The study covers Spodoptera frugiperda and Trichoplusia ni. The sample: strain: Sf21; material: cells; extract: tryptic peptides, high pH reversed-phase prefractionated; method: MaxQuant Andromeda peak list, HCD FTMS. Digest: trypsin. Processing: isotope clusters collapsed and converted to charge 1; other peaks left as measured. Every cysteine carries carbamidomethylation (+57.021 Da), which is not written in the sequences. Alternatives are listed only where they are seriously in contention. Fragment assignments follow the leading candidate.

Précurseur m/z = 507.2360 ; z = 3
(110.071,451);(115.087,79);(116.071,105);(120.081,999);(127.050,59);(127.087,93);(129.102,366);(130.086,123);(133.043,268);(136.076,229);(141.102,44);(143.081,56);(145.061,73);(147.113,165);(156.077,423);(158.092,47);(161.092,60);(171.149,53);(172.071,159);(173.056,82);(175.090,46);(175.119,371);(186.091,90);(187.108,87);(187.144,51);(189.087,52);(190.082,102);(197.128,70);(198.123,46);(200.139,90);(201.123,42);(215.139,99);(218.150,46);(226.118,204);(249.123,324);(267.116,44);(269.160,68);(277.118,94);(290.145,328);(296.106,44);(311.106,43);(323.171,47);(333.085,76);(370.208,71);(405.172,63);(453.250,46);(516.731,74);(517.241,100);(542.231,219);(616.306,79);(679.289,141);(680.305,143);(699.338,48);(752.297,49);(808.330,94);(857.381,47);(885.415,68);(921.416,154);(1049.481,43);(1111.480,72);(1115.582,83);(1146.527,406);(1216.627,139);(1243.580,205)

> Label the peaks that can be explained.
175.119 y1 +R, 290.145 y2 +D, 405.172 y3 +D, 542.231 y4 +H, 679.289 y5 +H, 808.330 y6 +E, 921.416 y7 +I, 1049.481 y8 +Q, 1146.527 y9 +P, 1243.580 y10 +P, 277.118 b2 +FE, 158.092 y1-NH3, 516.731 y8-NH3++, 249.123 a2, 198.123 internal PQ-CO, 226.118 internal PQ, 323.171 internal PPQ, 110.071 Imm-H, 120.081 Imm-F

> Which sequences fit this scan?
FEPPQIEHHDDR, probability 99%

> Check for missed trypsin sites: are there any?
Count: 0.

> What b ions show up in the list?
b2.

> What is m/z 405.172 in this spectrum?
mz=405.172; ion=y3; description=the last 3 residues (DDR), charge 1+